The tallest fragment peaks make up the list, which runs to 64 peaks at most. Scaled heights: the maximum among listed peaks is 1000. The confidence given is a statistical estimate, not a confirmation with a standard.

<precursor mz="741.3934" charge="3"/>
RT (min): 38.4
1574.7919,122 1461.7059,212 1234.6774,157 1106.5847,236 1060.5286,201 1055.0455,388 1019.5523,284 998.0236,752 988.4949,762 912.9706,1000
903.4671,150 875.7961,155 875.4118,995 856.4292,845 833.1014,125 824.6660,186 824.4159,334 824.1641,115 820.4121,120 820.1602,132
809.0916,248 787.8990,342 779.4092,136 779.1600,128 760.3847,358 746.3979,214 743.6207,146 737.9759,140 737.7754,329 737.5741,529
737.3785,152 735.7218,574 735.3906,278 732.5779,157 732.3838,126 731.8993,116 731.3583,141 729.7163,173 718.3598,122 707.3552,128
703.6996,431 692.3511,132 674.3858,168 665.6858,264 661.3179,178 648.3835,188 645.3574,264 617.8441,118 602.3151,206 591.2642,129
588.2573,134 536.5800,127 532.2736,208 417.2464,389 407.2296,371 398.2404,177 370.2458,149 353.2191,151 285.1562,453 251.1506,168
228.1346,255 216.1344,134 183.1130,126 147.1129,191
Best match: LNGILHIEESKIDDIDGNVK, probability 99%
Share of listed intensity explained: 68% | Backbone bonds with an ion: 16 of 19 | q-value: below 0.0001 | Protein match: Fanconi anemia group J protein (BRIP1, Q9BX63) | Protein's organism: Homo sapiens | Residues the ladder does not order: G17-V19
Matched peaks: y1 at 147.1129, internal-SK at 216.1344, b2 at 228.1346, internal-LH at 251.1506, b3 at 285.1562, a4 at 370.2458, b4 at 398.2404, y4 at 417.2464, y5 at 532.2736, y11(2+) at 602.3151, b11(2+) at 617.8441, y6 at 645.3574, b6 at 648.3835, y18(3+) at 665.6858, b12(2+) at 674.3858, y19(3+) at 703.6996, y13(2+) at 731.3583, b13(2+) at 731.8993, precursor-18(3+) at 735.3906, precursor-17(3+) at 735.7218, y7 at 760.3847, y14(2+) at 787.8990, y15(2+) at 856.4292, y8 at 875.4118, b16(2+) at 903.4671, y16(2+) at 912.9706, y9 at 988.4949, y18(2+) at 998.0236, b9 at 1019.5523, y19(2+) at 1055.0455, b10 at 1106.5847, b11 at 1234.6774, y13 at 1461.7059, y14 at 1574.7919

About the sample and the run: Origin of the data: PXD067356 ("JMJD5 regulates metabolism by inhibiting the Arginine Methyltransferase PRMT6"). Species in the dataset: Homo sapiens and Mus musculus. Enzyme used for proteolysis: trypsin. Spectra from Orbitrap Fusion Lumos, fragmentation method HCD.